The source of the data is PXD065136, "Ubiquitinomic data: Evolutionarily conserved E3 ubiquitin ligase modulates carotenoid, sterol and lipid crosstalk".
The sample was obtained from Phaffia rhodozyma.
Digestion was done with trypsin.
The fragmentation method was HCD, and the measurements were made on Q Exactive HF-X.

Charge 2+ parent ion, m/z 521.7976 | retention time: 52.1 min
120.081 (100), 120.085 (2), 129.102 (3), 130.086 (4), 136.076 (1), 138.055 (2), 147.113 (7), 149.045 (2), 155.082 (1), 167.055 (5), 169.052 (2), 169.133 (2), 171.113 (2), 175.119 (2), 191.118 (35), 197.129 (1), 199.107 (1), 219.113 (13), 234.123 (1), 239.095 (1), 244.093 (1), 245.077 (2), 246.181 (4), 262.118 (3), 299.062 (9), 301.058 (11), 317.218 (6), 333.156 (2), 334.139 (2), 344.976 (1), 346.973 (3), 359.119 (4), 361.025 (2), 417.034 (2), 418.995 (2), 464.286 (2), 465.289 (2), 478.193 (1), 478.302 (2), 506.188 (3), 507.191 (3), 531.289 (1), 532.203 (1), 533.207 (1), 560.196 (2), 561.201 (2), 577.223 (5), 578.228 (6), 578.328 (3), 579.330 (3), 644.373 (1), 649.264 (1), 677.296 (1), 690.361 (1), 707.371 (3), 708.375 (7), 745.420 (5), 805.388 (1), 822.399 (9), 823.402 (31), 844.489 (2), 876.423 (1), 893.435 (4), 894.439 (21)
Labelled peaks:
mz,ion
175.12,y_1 +R
531.29,y_4 +LNE
644.37,y_5 +I
745.42,y_6 +T
844.49,y_7 +V
199.11,b_2 +TP
171.11,a_2
Candidates, best first: {"TPVTILNER": "90%"}
Modified residues: none | Elemental formula: C45H79N13O15 | Mass error: -1.2 ppm | Matched intensity: 4% | Cleavages seen: 5 of 8 | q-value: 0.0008 | Source protein: RNA helicase (A0A0F7SW81) | Location: 51-59 | Organism: Phaffia rhodozyma | Observed mass: 1041.581 Da | Order not fixed by the main ion series: T1-P2, L6-E8